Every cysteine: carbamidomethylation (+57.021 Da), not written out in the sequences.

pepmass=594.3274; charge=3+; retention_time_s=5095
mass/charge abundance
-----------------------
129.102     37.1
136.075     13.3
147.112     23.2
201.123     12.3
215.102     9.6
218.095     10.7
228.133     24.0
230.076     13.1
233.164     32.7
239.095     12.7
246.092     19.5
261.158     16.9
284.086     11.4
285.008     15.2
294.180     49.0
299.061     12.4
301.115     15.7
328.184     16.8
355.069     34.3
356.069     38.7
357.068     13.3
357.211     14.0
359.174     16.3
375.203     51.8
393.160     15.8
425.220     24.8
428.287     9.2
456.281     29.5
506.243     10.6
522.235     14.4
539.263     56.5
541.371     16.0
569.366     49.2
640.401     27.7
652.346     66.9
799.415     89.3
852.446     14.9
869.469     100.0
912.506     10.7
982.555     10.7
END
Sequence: KLDVLANDLFINMFK
Confidence: 99%
Modifications: none
Calculated mass: 1779.9593 Da
Mass error: +0.6 ppm
Observed mass: 1779.960 Da
Residues whose order the peaks leave open: K1-D3, N7-D8
Fragment ions: 129.102 is y1-H2O, 147.112 is y1, 215.102 is internal-DV, 218.095 is internal-NM-CO, 228.133 is internal-IN, 230.076 is internal-ND, 233.164 is internal-LF-CO, 246.092 is internal-NM, 261.158 is internal-LF, 294.180 is y2, 301.115 is internal-AND, 328.184 is internal-LDV, 357.211 is b3, 359.174 is internal-INM, 375.203 is internal-FIN, 393.160 is internal-NMF, 425.220 is y3, 428.287 is a4, 456.281 is b4, 506.243 is internal-FINM, 522.235 is y4-NH3, 539.263 is y4, 541.371 is a5, 569.366 is b5, 640.401 is b6, 652.346 is y5, 799.415 is y6, 852.446 is b8-NH3, 869.469 is b8, 912.506 is y7, 982.555 is b9

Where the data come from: Material from Dreissena polymorpha was analysed. Protein cleavage by trypsin. The data come from Q Exactive HF.